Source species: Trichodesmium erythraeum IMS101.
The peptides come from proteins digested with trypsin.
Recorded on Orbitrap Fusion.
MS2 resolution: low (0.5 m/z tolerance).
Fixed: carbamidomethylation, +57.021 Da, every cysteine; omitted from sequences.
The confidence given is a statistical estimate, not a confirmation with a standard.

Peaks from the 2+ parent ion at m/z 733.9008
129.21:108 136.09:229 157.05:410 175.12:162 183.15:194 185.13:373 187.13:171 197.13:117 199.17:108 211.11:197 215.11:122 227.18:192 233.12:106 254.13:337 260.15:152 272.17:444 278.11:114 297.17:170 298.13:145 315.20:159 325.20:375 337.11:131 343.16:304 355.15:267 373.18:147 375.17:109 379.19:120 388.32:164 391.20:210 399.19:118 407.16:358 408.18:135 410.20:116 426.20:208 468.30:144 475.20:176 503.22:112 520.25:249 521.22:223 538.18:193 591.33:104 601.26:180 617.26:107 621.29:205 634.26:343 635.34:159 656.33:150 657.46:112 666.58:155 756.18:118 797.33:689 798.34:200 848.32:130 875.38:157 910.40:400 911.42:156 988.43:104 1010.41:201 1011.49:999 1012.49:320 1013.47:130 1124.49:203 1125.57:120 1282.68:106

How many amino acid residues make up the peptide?
Peptide length = 13 residues.

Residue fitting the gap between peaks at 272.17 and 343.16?
Difference 70.99, in line with alanine (A) (residue mass 71.04).

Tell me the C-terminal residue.
Lysine (K).

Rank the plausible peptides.
LASAITIYNEMLK
Reliability: firm

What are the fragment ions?
immonium Y = 136.09, a2 = 157.05, b2 = 185.13, b3-H2O = 254.13, y2 = 260.15, b3 = 272.17, a4 = 315.20, b4-H2O = 325.20, b4 = 343.16, y3-H2O = 373.18, y3 = 391.20, y6++ = 399.19, y4-NH3 = 503.22, y4 = 520.25, y5-NH3 = 617.26, y5 = 634.26, y5 13C = 635.34, y6 = 797.33, y6 13C = 798.34, y7 = 910.40, y7 13C = 911.42, y8 = 1011.49, y8 13C = 1012.49, y9 = 1124.49, y9 13C = 1125.57, y11 = 1282.68

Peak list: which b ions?
b2, b3 and b4.

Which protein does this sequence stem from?
TauD/TfdA-like domain-containing protein (Tery_3124, Q10ZR8), residues 171 to 183.

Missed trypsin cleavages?
There are none.